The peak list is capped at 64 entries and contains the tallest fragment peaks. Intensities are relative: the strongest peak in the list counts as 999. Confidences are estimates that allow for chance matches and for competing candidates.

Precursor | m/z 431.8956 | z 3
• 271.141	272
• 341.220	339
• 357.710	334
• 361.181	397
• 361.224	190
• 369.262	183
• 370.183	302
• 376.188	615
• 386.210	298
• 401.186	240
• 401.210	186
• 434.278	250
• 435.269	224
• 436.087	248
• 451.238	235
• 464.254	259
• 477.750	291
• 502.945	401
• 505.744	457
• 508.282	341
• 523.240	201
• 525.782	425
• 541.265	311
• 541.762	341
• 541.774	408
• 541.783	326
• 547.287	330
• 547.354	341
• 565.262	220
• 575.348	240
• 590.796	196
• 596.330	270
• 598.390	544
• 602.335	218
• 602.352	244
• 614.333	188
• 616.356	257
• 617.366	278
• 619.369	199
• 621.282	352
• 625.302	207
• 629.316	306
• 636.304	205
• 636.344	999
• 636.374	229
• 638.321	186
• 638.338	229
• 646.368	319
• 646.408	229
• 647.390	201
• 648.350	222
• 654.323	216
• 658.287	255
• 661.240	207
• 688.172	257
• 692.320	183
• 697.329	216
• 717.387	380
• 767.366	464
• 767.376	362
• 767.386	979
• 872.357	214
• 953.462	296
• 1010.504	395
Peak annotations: 636.344 -> y5, 767.386 -> y6 +M, 953.462 -> y7 +W, 505.744 -> y8++ +G, 541.265 -> y9++ +A, 361.181 -> y9+++, 590.796 -> y10++ +V, 341.220 -> b4, 401.210 -> y3-NH3, 541.762 -> y9++ 13C
Possible peptides:
  IVAGWMFADRK, 0.99
Chemical formula: C60H92N16O14S; Share of listed intensity explained: 23%; Bonds covered: 6 of 10; Protein match: JAB domain-containing protein (NEF87_000056, A0ABY6HMH6); Protein's organism: Candidatus Lokiarchaeum; Measured neutral mass: 1292.665 Da; Residues whose order the peaks leave open: F7-K11

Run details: The sample originates from Candidatus Lokiarchaeum ossiferum. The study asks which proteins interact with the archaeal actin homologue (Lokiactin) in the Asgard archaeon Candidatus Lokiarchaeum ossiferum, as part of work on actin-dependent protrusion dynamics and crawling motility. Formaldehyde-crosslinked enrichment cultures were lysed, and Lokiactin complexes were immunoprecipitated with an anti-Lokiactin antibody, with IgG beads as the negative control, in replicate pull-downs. Sample conditions: material: formaldehyde-crosslinked cell lysate; treatment: IgG beads (control); extract: immunoprecipitation, on-bead digest. The peptides result from digestion with trypsin. The instrument in this experiment was timsTOF HT.